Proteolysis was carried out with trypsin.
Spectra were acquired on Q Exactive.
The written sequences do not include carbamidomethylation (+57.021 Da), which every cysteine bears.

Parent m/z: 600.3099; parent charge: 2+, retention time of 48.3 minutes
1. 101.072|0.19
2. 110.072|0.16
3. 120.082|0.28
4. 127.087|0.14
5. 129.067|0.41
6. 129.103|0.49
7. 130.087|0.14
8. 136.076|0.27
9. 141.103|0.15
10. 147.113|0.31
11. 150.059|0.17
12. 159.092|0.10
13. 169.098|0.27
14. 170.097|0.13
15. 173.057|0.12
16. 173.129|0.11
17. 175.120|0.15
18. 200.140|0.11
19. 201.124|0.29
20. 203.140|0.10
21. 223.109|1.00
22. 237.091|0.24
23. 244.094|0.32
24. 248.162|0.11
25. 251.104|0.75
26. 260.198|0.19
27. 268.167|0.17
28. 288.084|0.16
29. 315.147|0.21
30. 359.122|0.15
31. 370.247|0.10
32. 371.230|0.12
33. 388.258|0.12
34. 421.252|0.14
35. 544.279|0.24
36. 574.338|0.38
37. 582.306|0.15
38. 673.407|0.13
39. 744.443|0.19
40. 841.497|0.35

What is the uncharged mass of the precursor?
Subtract 1.00728 from the m/z and multiply the result by 2: 1198.605 Da.

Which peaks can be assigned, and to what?
147.113 (y1 +K); 260.198 (y2 +L); 388.258 (y3 +Q); 574.338 (y4 +W); 673.407 (y5 +V); 744.443 (y6 +A); 841.497 (y7 +P); 421.252 (y7++); 129.067 (b2 +AG); 244.094 (b3 +D); 359.122 (b4 +D); 129.103 (y1-H2O); 130.087 (y1-NH3); 370.247 (y3-H2O); 371.230 (y3-NH3); 101.072 (a2); 268.167 (int PAV); 288.084 (int GDD); 582.306 (int PAVWQ); 159.092 (W immonium)

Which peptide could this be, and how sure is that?
AGDDPAVWQLK, probability 99%

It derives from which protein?
Talin 1 (TLN1, A0A9L0T6A2), residues 2105 to 2115.